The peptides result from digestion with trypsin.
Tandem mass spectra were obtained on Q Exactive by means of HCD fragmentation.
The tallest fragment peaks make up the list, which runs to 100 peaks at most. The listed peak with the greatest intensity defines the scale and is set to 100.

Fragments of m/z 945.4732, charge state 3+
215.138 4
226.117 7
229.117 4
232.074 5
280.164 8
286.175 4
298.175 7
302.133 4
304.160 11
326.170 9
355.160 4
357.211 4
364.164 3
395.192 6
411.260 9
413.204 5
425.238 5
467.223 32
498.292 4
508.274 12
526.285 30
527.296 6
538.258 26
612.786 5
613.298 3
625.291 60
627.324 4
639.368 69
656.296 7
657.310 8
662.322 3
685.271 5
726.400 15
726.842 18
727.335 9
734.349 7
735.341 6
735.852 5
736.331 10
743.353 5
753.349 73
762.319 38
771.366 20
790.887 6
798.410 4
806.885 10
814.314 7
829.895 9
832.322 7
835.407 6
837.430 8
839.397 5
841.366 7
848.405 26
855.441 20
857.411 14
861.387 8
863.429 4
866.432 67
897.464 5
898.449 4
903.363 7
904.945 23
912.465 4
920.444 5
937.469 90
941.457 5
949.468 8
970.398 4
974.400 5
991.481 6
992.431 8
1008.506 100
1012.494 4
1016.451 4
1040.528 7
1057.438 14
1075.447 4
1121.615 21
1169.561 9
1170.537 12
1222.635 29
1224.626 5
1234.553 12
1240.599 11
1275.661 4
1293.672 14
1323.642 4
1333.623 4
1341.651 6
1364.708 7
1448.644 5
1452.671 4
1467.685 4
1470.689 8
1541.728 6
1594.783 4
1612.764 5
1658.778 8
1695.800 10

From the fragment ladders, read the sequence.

Taking the precursor at m/z 945.4732 with its charge of 3+, we get a neutral mass of 2833.398 Da.

y ions in order from the C-terminus, measured from water plus a proton (19.018):
y2 304.160: +285.142 = a gap consistent with E + R, or V + W
y3 467.223: +163.063 = Y
y4 538.258: +71.035 = A
y5 625.291: +87.033 = S
y6 753.349: +128.058 = Q
y7 866.432: +113.083 = L/I
y8 937.469: +71.037 = A
y9 1008.506: +71.037 = A
y11 1222.635: +214.129 = a gap consistent with L/I + T
y12 1293.672: +71.037 = A
y13 1364.708: +71.036 = A
MH+ exceeds the last y ion by 1469.70, corresponding to a stretch of undetermined residues

b series from the N-terminal end, starting value H+ (1.007):
b2 229.117: +228.110 = a gap consistent with D + L/I, or E + V, or M + P
b3 326.170: +97.053 = P
b4 413.204: +87.034 = S
b5 526.285: +113.081 = L/I
b6 639.368: +113.083 = L/I
b7 726.400: +87.032 = S
b8 855.441: +129.041 = E
b9 912.465: +57.024 = G
b10 1040.528: +128.063 = Q
b11 1169.561: +129.033 = E
b12 1240.599: +71.038 = A
b13 1341.651: +101.052 = T
b14 1470.689: +129.038 = E
b15 1541.728: +71.039 = A
b16 1612.764: +71.036 = A

Putting the steps together: {228.110}PSLLSEGQEATEAA{214.129}AALQSAY{285.142}. This is not a full sequence. Any L could be I.

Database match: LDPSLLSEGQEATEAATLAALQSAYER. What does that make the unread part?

LD accounts for the 228.110 gap (calc. 228.111).
TL accounts for the 214.129 gap (calc. 214.132).
ER accounts for the 285.142 gap (calc. 285.144).
Total: 2833.398 Da calculated, 2833.398 Da from the precursor.

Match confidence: very high
Peak identities: 215.138 [internal-TL] | 229.117 [b2] | 286.175 [internal-ATL] | 298.175 [a3] | 302.133 [internal-EAT] | 304.160 [y2] | 326.170 [b3] | 357.211 [internal-AATL] | 395.192 [b4-H2O] | 411.260 [internal-PSLL] | 413.204 [b4] | 467.223 [y3] | 498.292 [a5] | 508.274 [b5-H2O] | 526.285 [b5] | 538.258 [y4] | 625.291 [y5] | 639.368 [b6] | 726.400 [b7] | 735.341 [y6-H2O] | 753.349 [y6] | 837.430 [b8-H2O] | 855.441 [b8] | 866.432 [y7] | 912.465 [b9] | 920.444 [y8-NH3] | 937.469 [y8] | 991.481 [y9-NH3] | 1008.506 [y9] | 1040.528 [b10] | 1169.561 [b11] | 1222.635 [y11] | 1240.599 [b12] | 1275.661 [y12-H2O] | 1293.672 [y12] | 1323.642 [b13-H2O] | 1341.651 [b13] | 1364.708 [y13] | 1452.671 [b14-H2O] | 1470.689 [b14] | 1541.728 [b15] | 1612.764 [b16] | 1695.800 [b17-H2O]
Another precursor seems to contribute: AC(cam)PLDVLEMVPWDGC(cam)K/2 at m/z 945.43, with 232.074 [b2] | 364.164 [y3] | 762.319 [y6] | 861.387 [y7] | 992.431 [y8] | 1234.553 [y10] | 1333.623 [y11] | 1448.644 [y12] | 1658.778 [y14]